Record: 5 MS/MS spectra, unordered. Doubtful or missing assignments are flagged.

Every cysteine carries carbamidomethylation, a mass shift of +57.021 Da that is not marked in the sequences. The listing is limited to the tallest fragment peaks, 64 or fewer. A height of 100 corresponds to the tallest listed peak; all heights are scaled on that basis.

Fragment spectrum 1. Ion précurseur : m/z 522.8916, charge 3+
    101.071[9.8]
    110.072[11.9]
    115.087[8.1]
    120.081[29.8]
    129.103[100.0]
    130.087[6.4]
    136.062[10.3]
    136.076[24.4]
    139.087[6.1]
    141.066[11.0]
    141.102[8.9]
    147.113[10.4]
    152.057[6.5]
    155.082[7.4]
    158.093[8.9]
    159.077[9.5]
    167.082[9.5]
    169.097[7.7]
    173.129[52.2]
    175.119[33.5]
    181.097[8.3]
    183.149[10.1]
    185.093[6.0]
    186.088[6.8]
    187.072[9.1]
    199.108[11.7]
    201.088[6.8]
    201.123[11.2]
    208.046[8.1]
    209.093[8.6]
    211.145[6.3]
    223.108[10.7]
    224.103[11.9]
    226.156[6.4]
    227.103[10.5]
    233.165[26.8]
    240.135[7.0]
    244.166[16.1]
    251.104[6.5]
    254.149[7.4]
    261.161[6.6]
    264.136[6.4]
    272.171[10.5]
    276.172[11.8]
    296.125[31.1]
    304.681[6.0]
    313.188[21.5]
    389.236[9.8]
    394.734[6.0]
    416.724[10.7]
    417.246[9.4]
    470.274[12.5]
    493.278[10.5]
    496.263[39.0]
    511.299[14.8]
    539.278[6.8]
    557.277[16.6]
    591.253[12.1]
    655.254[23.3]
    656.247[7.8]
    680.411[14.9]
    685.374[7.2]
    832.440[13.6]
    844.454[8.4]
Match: ADSYAEPGS(+79.97)LPSHR
Match confidence: 90%
Elemental formula: C63H96N19O26P
Precursor error: +1.2 ppm
Cleavages seen: 3 of 13
Measured neutral mass: 1565.653 Da
Stretches of unproven order: A1-D2, S3-L10, P11-H13
Identified fragments:
    101.071[9.8] [none]
    110.072[11.9] [immonium H]
    115.087[8.1] [none]
    120.081[29.8] [none]
    129.103[100.0] [none]
    130.087[6.4] [none]
    136.062[10.3] [none]
    136.076[24.4] [immonium Y]
    139.087[6.1] [none]
    141.066[11.0] [none]
    141.102[8.9] [none]
    147.113[10.4] [none]
    152.057[6.5] [none]
    155.082[7.4] [none]
    158.093[8.9] [y1-17]
    159.077[9.5] [a2]
    167.082[9.5] [none]
    169.097[7.7] [none]
    173.129[52.2] [none]
    175.119[33.5] [y1]
    181.097[8.3] [none]
    183.149[10.1] [none]
    185.093[6.0] [none]
    186.088[6.8] [none]
    187.072[9.1] [b2]
    199.108[11.7] [none]
    201.088[6.8] [none]
    201.123[11.2] [none]
    208.046[8.1] [none]
    209.093[8.6] [none]
    211.145[6.3] [none]
    223.108[10.7] [none]
    224.103[11.9] [none]
    226.156[6.4] [none]
    227.103[10.5] [none]
    233.165[26.8] [none]
    240.135[7.0] [none]
    244.166[16.1] [none]
    251.104[6.5] [none]
    254.149[7.4] [none]
    261.161[6.6] [none]
    264.136[6.4] [none]
    272.171[10.5] [none]
    276.172[11.8] [none]
    296.125[31.1] [none]
    304.681[6.0] [none]
    313.188[21.5] [none]
    389.236[9.8] [none]
    394.734[6.0] [none]
    416.724[10.7] [y8-98(2+)]
    417.246[9.4] [none]
    470.274[12.5] [none]
    493.278[10.5] [none]
    496.263[39.0] [y4]
    511.299[14.8] [none]
    539.278[6.8] [none]
    557.277[16.6] [none]
    591.253[12.1] [none]
    655.254[23.3] [none]
    656.247[7.8] [none]
    680.411[14.9] [none]
    685.374[7.2] [none]
    832.440[13.6] [y8-98]
    844.454[8.4] [none]

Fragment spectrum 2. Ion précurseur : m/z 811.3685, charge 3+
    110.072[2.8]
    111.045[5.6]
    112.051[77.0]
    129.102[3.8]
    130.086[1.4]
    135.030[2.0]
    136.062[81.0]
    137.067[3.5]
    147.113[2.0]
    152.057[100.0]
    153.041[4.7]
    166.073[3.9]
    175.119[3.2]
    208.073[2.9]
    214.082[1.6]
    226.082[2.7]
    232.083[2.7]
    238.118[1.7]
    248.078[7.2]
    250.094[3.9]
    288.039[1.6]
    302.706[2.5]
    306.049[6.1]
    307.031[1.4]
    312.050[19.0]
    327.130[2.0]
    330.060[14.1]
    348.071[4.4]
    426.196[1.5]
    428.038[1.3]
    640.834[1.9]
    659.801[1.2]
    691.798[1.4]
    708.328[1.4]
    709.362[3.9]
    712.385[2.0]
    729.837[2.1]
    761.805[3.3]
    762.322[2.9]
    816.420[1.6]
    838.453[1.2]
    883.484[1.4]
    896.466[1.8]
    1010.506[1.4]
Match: IGSS(+79.97)GSQNQQQQVGHGHSLSSTK
Match confidence: 20%
Next best: IGS(+79.97)SGSQNQQQQVGHGHSLSSTK (20%); IGSSGS(+79.97)QNQQQQVGHGHSLSSTK (15%); anything else (45%)
The peaks do not settle the modification site.
Measured neutral mass: 2431.084 Da
Identified fragments for the leading candidate:
    110.072[2.8] [immonium H]
    111.045[5.6] [none]
    112.051[77.0] [none]
    129.102[3.8] [y1-18]
    130.086[1.4] [y1-17]
    135.030[2.0] [none]
    136.062[81.0] [none]
    137.067[3.5] [none]
    147.113[2.0] [y1]
    152.057[100.0] [none]
    153.041[4.7] [none]
    166.073[3.9] [none]
    175.119[3.2] [none]
    208.073[2.9] [none]
    214.082[1.6] [none]
    226.082[2.7] [none]
    232.083[2.7] [none]
    238.118[1.7] [none]
    248.078[7.2] [none]
    250.094[3.9] [none]
    288.039[1.6] [none]
    302.706[2.5] [none]
    306.049[6.1] [none]
    307.031[1.4] [none]
    312.050[19.0] [none]
    327.130[2.0] [none]
    330.060[14.1] [none]
    348.071[4.4] [none]
    426.196[1.5] [none]
    428.038[1.3] [none]
    640.834[1.9] [none]
    659.801[1.2] [none]
    691.798[1.4] [none]
    708.328[1.4] [none]
    709.362[3.9] [none]
    712.385[2.0] [none]
    729.837[2.1] [none]
    761.805[3.3] [none]
    762.322[2.9] [none]
    816.420[1.6] [y8]
    838.453[1.2] [none]
    883.484[1.4] [none]
    896.466[1.8] [none]
    1010.506[1.4] [y10]

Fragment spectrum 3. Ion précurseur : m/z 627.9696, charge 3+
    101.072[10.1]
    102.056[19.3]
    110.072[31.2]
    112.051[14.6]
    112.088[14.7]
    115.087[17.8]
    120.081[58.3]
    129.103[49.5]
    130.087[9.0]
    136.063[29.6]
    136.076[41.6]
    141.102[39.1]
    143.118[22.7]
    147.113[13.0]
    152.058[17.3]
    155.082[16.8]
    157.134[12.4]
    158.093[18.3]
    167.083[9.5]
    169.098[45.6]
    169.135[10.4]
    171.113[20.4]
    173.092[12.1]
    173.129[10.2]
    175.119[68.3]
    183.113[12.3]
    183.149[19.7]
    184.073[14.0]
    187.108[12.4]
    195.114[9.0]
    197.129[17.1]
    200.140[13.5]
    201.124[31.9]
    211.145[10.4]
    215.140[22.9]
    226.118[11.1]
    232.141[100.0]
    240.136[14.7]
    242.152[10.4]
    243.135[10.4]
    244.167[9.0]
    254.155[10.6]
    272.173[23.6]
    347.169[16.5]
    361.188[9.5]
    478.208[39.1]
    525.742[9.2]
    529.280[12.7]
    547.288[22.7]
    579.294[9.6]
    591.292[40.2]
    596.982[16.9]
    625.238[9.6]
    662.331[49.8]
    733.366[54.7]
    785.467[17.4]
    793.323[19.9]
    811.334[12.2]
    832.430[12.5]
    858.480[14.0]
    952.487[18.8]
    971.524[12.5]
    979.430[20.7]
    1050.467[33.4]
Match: APPPPSPS(+79.97)PAAVAALMDGR
Match confidence: 65%
Next best: APPPPS(+79.97)PSPAAVAALMDGR (35%)
The peaks do not settle the modification site.
Measured neutral mass: 1880.887 Da
Identified fragments for the leading candidate:
    101.072[10.1] [none]
    102.056[19.3] [none]
    110.072[31.2] [none]
    112.051[14.6] [none]
    112.088[14.7] [immonium R-17]
    115.087[17.8] [none]
    120.081[58.3] [none]
    129.103[49.5] [none]
    130.087[9.0] [none]
    136.063[29.6] [none]
    136.076[41.6] [none]
    141.102[39.1] [a2]
    143.118[22.7] [int(AV-28)]
    147.113[13.0] [none]
    152.058[17.3] [none]
    155.082[16.8] [none]
    157.134[12.4] [none]
    158.093[18.3] [y1-17]
    167.083[9.5] [none]
    169.098[45.6] [b2]
    169.135[10.4] [none]
    171.113[20.4] [int(AV)]
    173.092[12.1] [none]
    173.129[10.2] [none]
    175.119[68.3] [y1]
    183.113[12.3] [none]
    183.149[19.7] [none]
    184.073[14.0] [none]
    187.108[12.4] [none]
    195.114[9.0] [int(PP)]
    197.129[17.1] [none]
    200.140[13.5] [none]
    201.124[31.9] [none]
    211.145[10.4] [none]
    215.140[22.9] [none]
    226.118[11.1] [none]
    232.141[100.0] [y2]
    240.136[14.7] [int(PAA)]
    242.152[10.4] [int(AAV)]
    243.135[10.4] [none]
    244.167[9.0] [none]
    254.155[10.6] [none]
    272.173[23.6] [none]
    347.169[16.5] [y3]
    361.188[9.5] [none]
    478.208[39.1] [y4]
    525.742[9.2] [none]
    529.280[12.7] [b6-18]
    547.288[22.7] [b6]
    579.294[9.6] [none]
    591.292[40.2] [y5]
    596.982[16.9] [none]
    625.238[9.6] [none]
    662.331[49.8] [y6]
    733.366[54.7] [y7]
    785.467[17.4] [none]
    793.323[19.9] [b8-18]
    811.334[12.2] [b8]
    832.430[12.5] [y8]
    858.480[14.0] [none]
    952.487[18.8] [b11-98]
    971.524[12.5] [none]
    979.430[20.7] [b10]
    1050.467[33.4] [b11]

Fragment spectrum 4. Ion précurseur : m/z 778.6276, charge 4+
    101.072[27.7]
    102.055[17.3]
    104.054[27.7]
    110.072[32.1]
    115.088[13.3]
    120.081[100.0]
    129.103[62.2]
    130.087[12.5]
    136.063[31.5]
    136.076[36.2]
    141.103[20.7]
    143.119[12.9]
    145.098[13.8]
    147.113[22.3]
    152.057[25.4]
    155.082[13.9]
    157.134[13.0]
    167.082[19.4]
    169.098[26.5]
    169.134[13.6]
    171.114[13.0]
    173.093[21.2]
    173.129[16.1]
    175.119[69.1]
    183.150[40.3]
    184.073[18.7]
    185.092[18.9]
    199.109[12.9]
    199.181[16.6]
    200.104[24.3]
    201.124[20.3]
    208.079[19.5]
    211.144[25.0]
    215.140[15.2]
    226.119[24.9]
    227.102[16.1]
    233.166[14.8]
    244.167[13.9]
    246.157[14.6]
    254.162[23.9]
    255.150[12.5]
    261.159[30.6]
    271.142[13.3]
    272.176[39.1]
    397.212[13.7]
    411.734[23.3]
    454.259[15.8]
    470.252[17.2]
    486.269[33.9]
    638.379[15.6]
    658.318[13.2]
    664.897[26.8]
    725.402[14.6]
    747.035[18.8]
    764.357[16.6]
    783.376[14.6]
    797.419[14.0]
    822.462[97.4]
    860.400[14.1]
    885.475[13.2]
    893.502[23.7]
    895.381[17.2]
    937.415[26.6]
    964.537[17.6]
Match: KTMM(+15.99)DGGSLPS(+79.97)PTYTATIAQAAPSAIAAHR
Match confidence: 30%
Next best: KTM(+15.99)MDGGSLPS(+79.97)PTYTATIAQAAPSAIAAHR (25%); KTMM(+15.99)DGGSLPSPTY(+79.97)TATIAQAAPSAIAAHR (20%); KTMM(+15.99)DGGSLPSPTYTAT(+79.97)IAQAAPSAIAAHR (5%); anything else (20%)
The peaks do not settle the modification site.
Measured neutral mass: 3110.481 Da
Identified fragments for the leading candidate:
    101.072[27.7] [immonium Q]
    102.055[17.3] [none]
    104.054[27.7] [immonium M]
    110.072[32.1] [immonium H]
    115.088[13.3] [none]
    120.081[100.0] [none]
    129.103[62.2] [none]
    130.087[12.5] [none]
    136.063[31.5] [none]
    136.076[36.2] [immonium Y]
    141.103[20.7] [none]
    143.119[12.9] [none]
    145.098[13.8] [none]
    147.113[22.3] [none]
    152.057[25.4] [none]
    155.082[13.9] [none]
    157.134[13.0] [none]
    167.082[19.4] [none]
    169.098[26.5] [none]
    169.134[13.6] [none]
    171.114[13.0] [none]
    173.093[21.2] [none]
    173.129[16.1] [none]
    175.119[69.1] [y1]
    183.150[40.3] [none]
    184.073[18.7] [none]
    185.092[18.9] [none]
    199.109[12.9] [none]
    199.181[16.6] [none]
    200.104[24.3] [none]
    201.124[20.3] [none]
    208.079[19.5] [none]
    211.144[25.0] [none]
    215.140[15.2] [none]
    226.119[24.9] [none]
    227.102[16.1] [none]
    233.166[14.8] [none]
    244.167[13.9] [none]
    246.157[14.6] [none]
    254.162[23.9] [none]
    255.150[12.5] [none]
    261.159[30.6] [none]
    271.142[13.3] [int(AQA)]
    272.176[39.1] [none]
    397.212[13.7] [none]
    411.734[23.3] [y8(2+)]
    454.259[15.8] [y4]
    470.252[17.2] [none]
    486.269[33.9] [none]
    638.379[15.6] [y6]
    658.318[13.2] [none]
    664.897[26.8] [none]
    725.402[14.6] [y7]
    747.035[18.8] [none]
    764.357[16.6] [none]
    783.376[14.6] [none]
    797.419[14.0] [none]
    822.462[97.4] [y8]
    860.400[14.1] [none]
    885.475[13.2] [none]
    893.502[23.7] [y9]
    895.381[17.2] [none]
    937.415[26.6] [b9]
    964.537[17.6] [y10]

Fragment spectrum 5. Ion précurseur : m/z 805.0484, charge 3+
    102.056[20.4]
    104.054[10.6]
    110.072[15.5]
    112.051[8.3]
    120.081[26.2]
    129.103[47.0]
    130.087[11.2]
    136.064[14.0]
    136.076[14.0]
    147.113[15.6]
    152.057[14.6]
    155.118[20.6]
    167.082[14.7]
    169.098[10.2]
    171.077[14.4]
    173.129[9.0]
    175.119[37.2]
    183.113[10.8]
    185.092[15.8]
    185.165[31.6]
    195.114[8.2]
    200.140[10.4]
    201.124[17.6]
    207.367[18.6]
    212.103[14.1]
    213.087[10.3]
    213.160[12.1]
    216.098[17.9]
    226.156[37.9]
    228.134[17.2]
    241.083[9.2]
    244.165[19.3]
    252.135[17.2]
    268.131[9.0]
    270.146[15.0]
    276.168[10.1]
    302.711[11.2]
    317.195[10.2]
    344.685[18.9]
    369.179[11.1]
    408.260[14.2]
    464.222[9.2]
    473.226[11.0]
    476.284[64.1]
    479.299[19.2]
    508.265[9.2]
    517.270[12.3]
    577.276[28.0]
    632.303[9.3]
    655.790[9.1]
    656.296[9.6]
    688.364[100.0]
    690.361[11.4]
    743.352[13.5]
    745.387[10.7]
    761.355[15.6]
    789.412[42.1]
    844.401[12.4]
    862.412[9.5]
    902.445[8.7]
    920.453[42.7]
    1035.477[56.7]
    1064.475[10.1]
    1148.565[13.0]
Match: KPS(+79.97)IAPSTTSTNLDMTPDSLTR
Match confidence: 99%
Elemental formula: C97H166N27O40PS
Precursor error: -0.4 ppm
Cleavages seen: 12 of 21
Measured neutral mass: 2412.123 Da
Stretches of unproven order: K1-P2, S3-A5, P6-S7, T9-N12, P17-D18, S19-L20
Identified fragments:
    102.056[20.4] [none]
    104.054[10.6] [immonium M]
    110.072[15.5] [none]
    112.051[8.3] [none]
    120.081[26.2] [none]
    129.103[47.0] [none]
    130.087[11.2] [none]
    136.064[14.0] [none]
    136.076[14.0] [none]
    147.113[15.6] [none]
    152.057[14.6] [none]
    155.118[20.6] [none]
    167.082[14.7] [int(PS-18)]
    169.098[10.2] [int(AP)]
    171.077[14.4] [none]
    173.129[9.0] [int(SL-28)]
    175.119[37.2] [y1]
    183.113[10.8] [int(SL-18)]
    185.092[15.8] [int(PS)]
    185.165[31.6] [none]
    195.114[8.2] [none]
    200.140[10.4] [int(NL-28)]
    201.124[17.6] [int(SL)]
    207.367[18.6] [none]
    212.103[14.1] [none]
    213.087[10.3] [int(PD)]
    213.160[12.1] [none]
    216.098[17.9] [int(TN)]
    226.156[37.9] [b2]
    228.134[17.2] [int(NL)]
    241.083[9.2] [none]
    244.165[19.3] [none]
    252.135[17.2] [none]
    268.131[9.0] [none]
    270.146[15.0] [none]
    276.168[10.1] [y2]
    302.711[11.2] [none]
    317.195[10.2] [none]
    344.685[18.9] [y6(2+)]
    369.179[11.1] [none]
    408.260[14.2] [b4-98]
    464.222[9.2] [none]
    473.226[11.0] [b9-18(2+)]
    476.284[64.1] [y4]
    479.299[19.2] [b5-98]
    508.265[9.2] [none]
    517.270[12.3] [none]
    577.276[28.0] [b5]
    632.303[9.3] [none]
    655.790[9.1] [none]
    656.296[9.6] [none]
    688.364[100.0] [y6]
    690.361[11.4] [none]
    743.352[13.5] [b7-18]
    745.387[10.7] [none]
    761.355[15.6] [b7]
    789.412[42.1] [y7]
    844.401[12.4] [b8-18]
    862.412[9.5] [b8]
    902.445[8.7] [y8-18]
    920.453[42.7] [y8]
    1035.477[56.7] [y9]
    1064.475[10.1] [none]
    1148.565[13.0] [y10]

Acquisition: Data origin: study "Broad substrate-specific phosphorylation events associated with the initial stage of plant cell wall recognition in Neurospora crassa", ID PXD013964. Taxon: Neurospora crassa. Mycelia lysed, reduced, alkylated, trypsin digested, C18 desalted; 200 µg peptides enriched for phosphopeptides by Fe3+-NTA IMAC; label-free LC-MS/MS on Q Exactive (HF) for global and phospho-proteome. The digesting enzyme was trypsin.